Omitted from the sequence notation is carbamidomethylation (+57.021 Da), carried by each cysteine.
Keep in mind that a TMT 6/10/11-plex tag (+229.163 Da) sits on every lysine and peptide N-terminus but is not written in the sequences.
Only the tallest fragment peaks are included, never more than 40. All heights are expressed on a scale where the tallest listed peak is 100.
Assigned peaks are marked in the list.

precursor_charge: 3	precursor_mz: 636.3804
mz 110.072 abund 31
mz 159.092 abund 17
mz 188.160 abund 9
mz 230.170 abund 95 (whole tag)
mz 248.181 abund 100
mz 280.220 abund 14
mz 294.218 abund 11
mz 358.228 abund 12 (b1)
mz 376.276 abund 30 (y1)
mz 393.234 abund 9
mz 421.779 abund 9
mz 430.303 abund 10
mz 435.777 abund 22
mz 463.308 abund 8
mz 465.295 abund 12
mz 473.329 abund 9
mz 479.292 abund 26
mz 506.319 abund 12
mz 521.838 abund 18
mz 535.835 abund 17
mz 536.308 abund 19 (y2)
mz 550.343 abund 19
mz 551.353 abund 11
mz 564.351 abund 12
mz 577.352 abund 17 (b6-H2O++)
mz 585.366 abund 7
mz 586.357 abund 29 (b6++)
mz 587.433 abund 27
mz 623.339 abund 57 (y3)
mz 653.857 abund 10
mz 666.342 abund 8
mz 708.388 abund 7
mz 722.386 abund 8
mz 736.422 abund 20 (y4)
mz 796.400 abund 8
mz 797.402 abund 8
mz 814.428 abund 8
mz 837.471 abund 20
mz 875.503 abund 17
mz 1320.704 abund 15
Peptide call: QVKEN(deam)LLSCK
Confidence in the match: 0.90
Elemental formula: C75[13C]12H150N17[15N]3O24S; Matched intensity: 35%; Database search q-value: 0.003; Taxon: Homo sapiens

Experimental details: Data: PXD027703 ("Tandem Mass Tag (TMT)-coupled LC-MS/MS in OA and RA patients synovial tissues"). Taxon: Homo sapiens. Sample details: run type: fraction series; material: synovial tissue; mixed groups: rheumatoid arthritis pools and osteoarthritis pools; extract: high pH reversed-phase peptide fraction. Digestion enzyme: trypsin. The fragmentation method was HCD, and the measurements were made on Q Exactive.